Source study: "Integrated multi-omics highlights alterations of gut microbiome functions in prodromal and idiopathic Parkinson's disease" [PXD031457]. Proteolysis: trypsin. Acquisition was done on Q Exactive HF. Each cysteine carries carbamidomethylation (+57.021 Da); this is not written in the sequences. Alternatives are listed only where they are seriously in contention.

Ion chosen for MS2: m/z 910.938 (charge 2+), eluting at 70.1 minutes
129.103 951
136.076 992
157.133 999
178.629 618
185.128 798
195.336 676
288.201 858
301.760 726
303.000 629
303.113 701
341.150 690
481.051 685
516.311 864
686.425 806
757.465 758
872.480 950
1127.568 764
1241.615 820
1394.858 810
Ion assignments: a(2) at 157.133, b(2) at 185.128, y(2) at 288.201, y(4) at 516.311, y(6) at 686.425, y(7) at 757.465, y(8) at 872.480, y(11)-CH4SO at 1127.568, y(12)-CH4SO at 1241.615
Interpretation: ALTETNGDM[Oxidation]DAAVEVLR [high]
PTMs: oxidation on M9; Observed mass: 1819.861 Da; Order not fixed by the main ion series: A1-L2, T3-M9, A12-V13, E14-V15, L16-R17